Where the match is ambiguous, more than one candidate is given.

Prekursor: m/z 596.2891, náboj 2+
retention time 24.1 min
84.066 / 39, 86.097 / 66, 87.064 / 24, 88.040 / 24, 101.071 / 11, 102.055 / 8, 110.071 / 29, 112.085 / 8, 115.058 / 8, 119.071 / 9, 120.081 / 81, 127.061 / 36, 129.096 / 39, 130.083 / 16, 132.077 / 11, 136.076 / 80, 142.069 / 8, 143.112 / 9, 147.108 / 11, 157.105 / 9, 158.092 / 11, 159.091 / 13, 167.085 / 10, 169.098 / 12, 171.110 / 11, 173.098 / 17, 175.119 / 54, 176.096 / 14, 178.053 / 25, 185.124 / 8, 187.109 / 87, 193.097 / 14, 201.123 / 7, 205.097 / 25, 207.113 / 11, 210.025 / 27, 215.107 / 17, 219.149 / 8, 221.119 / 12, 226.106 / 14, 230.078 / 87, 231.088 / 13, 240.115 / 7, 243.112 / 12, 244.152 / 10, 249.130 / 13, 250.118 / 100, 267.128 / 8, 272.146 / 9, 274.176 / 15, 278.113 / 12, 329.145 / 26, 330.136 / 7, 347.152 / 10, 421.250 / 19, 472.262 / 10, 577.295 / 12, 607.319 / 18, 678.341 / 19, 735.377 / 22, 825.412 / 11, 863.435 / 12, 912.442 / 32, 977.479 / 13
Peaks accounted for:
y(1): 175.12
y(4): 607.32
y(5): 735.38
y(6): 863.44
y(7): 977.48
b(3): 329.15
y(1)-NH3: 158.09
a(1): 88.04
a(2): 187.11
Imm-Q: 101.07
Imm-R-NH3: 112.09
Imm-F: 120.08
Candidate: DVNQQE[Carbamidomethyl]FVR
Confidence: more likely than not, 75%
Also possible: something else - less likely, 25%

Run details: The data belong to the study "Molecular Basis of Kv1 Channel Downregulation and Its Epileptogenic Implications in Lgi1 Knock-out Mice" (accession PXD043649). The sample comes from Mus musculus. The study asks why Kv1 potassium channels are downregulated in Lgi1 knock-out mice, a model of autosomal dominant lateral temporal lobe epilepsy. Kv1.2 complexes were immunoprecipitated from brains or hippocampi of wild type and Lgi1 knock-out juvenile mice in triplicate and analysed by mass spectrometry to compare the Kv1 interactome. Digestion: trypsin. What were the spectra measured on? Q Exactive.